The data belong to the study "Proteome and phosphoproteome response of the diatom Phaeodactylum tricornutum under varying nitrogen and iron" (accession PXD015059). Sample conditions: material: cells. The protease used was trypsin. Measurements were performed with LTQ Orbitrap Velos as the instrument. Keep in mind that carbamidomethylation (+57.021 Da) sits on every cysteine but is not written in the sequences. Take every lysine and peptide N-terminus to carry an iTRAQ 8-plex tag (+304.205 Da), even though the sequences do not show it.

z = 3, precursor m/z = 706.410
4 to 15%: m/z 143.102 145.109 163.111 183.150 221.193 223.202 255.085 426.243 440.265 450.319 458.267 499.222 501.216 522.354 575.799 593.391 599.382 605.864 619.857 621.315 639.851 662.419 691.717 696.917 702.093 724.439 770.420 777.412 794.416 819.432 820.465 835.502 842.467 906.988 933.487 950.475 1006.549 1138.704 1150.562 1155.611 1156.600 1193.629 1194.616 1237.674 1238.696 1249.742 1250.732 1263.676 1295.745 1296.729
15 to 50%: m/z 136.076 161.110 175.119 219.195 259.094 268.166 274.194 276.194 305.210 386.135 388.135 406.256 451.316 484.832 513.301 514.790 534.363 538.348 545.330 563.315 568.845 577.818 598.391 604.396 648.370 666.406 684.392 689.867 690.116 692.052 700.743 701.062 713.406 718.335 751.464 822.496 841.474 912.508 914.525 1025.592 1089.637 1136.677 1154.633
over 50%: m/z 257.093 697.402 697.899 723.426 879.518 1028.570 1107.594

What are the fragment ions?
* 451.32 = y(1) +K
* 538.35 = y(2) +S
* 666.41 = y(3) +Q
* 723.43 = y(4) +G
* 822.50 = y(5) +V
* 879.52 = y(6) +G
* 440.27 = y(6)^2+
* 545.33 = y(8)^2+ +PL
* 604.40 = b(3) +SIV
* 751.46 = b(4) +F
* 914.53 = b(5) +Y
* 1028.57 = b(6) +N
* 1238.70 = b(8) +PL
* 268.17 = internal-PLG
* 136.08 = Y immonium
* 305.21 = whole tag

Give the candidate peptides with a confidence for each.
SIVFYNPLGVGQSK
Match confidence: confident, 99%

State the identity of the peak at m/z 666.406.
The ion at m/z 666.406 is y(3), corresponding to the last 3 residues (QSK), charge 1+.

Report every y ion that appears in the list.
y1, y2, y3, y4, y5, y6 and y8.

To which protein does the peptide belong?
AB hydrolase-1 domain-containing protein (PHATRDRAFT_48133, B7G635), residues 114 to 127.

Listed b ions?
b3, b4, b5, b6 and b8.